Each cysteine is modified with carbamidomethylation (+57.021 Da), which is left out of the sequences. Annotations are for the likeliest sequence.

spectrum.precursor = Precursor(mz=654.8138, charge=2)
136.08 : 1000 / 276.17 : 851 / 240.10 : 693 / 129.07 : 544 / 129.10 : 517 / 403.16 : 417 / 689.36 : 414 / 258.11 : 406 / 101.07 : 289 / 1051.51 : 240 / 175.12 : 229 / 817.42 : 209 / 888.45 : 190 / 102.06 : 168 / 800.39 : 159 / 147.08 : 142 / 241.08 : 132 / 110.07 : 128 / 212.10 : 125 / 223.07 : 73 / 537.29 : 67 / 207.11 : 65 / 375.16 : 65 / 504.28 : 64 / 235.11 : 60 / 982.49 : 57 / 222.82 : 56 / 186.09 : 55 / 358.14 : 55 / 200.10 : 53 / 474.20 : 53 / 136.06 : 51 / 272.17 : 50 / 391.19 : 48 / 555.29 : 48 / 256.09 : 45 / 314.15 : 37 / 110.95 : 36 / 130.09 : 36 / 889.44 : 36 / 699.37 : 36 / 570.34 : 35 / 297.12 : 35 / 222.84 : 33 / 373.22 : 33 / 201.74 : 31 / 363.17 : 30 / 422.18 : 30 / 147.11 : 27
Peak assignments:
m/z 101.07: immonium Q
m/z 102.06: a1
m/z 136.08: immonium Y
m/z 175.12: y1
m/z 186.09: int. QG
m/z 200.10: int. AQ
m/z 207.11: int. YA-CO
m/z 235.11: int. YA
m/z 240.10: b2-H2O
m/z 241.08: b2-NH3
m/z 258.11: b2
m/z 276.17: y2
m/z 314.15: int. QGQ
m/z 391.19: y3
m/z 403.16: b3-H2O
m/z 474.20: b4-H2O
m/z 504.28: y4
m/z 689.36: y6
m/z 800.39: y7-NH3
m/z 817.42: y7
m/z 888.45: y8
m/z 1051.51: y9
Proposed peptide: EQYAQGQLDTR
Est. probability: 0.99
Modifications: none
Formula: C54H85N17O21
Monoisotopic mass: 1307.6106 Da
Precursor error: +1.9 ppm
Matched intensity: 71%
Cleavages seen: 8 of 10
Protein: BAR domain-containing protein (SMACR_03144, A0A8S9A0L1)
Taxon: Sordaria macrospora

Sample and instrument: The sample was obtained from Sordaria macrospora. Proximity labeling (BioID) with a smaller miniTurboID biotin ligase was tested in the filamentous fungus Sordaria macrospora, using the STRIPAK interactor SCI1 as bait. Strains expressing SCI1-TurboID, SCI1-miniTurboID (complementing a sci1 deletion) or free TurboID (control) were grown in three biological replicates, and biotinylated proteins were enriched and identified by label-free LC-MS. Sample details: material: mycelium, biotin affinity-enriched proteins; medium: Biomalt maize medium. The proteins were cleaved with trypsin. Which instrument? Q Exactive HF. Charge deconvolution was applied to those fragments whose charge was readable.